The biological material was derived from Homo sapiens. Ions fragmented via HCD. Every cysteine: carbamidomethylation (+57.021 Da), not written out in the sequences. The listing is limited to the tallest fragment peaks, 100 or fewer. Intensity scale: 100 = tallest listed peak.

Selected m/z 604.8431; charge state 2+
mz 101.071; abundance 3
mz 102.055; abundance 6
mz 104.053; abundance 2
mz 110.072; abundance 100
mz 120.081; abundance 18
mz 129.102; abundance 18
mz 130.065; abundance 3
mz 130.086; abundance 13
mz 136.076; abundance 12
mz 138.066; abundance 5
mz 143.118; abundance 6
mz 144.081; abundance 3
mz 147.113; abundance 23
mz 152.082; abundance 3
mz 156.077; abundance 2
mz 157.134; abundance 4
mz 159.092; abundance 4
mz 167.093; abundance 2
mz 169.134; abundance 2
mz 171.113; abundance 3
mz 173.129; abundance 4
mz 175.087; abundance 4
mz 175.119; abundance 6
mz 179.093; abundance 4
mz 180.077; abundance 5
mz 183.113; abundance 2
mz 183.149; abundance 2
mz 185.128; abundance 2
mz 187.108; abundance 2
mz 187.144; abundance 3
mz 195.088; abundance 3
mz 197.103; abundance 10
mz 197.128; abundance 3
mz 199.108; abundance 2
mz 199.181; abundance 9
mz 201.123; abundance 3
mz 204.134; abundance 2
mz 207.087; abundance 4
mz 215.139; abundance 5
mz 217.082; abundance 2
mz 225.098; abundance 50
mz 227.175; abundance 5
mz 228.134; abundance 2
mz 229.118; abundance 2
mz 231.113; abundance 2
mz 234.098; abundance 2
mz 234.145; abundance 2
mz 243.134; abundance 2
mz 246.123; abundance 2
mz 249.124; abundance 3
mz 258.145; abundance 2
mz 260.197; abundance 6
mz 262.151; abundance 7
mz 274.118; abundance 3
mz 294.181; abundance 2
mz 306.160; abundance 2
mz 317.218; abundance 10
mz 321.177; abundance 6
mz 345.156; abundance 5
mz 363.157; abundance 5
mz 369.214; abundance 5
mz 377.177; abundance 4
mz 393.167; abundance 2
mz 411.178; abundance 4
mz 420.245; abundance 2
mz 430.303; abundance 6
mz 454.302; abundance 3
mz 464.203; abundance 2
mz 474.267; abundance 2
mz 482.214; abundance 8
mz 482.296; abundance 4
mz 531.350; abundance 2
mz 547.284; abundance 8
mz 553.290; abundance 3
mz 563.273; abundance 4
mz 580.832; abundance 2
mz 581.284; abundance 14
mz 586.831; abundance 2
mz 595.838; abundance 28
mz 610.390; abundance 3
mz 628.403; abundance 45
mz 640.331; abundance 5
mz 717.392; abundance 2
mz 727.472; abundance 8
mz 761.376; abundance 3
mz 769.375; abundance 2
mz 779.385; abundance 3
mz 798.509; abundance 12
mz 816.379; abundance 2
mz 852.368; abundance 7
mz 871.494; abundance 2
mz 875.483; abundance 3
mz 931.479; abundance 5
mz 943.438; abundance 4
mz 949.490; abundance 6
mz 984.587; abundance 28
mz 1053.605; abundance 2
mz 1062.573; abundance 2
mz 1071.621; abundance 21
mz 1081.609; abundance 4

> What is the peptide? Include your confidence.
HSWAVPTLGLK
Assignment confidence: high, 99%
Alternatives: none found

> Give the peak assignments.
ion	m/z
H immonium	110.072
y1-H2O	129.102
y1-NH3	130.086
internal AV-CO	143.118
y1	147.113
W immonium	159.092
internal VP-CO	169.134
internal AV	171.113
internal TL-CO	187.144
a2	197.103
internal VP	197.128
internal PT	199.108
b2-H2O	207.087
internal TL	215.139
b2	225.098
internal SW-CO	246.123
y2	260.197
internal SW	274.118
y3	317.218
internal SWA	345.156
internal AVPT	369.214
b3-H2O	393.167
b3	411.178
y4	430.303
b4-H2O	464.203
b4	482.214
internal PTLGL	482.296
y5	531.350
a5	553.290
b5-H2O	563.273
b5	581.284
prec-H2O++	595.838
y6-H2O	610.390
y6	628.403
y7	727.472
b7-H2O	761.376
b7	779.385
y8	798.509
b9-H2O	931.479
b9	949.490
y9	984.587
y10-H2O	1053.605
b10	1062.573
y10	1071.621

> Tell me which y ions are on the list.
y1, y2, y3, y4, y5, y6, y7, y8, y9 and y10.

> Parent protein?
Cytochrome c oxidase subunit 2 (MT-CO2, P00403), residues 161 to 171.

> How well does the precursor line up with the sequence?
Calculation gives m/z 604.8429, hence an error of +0.3 ppm.

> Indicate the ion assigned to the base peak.
m/z 110.072: H immonium, the immonium ion of histidine.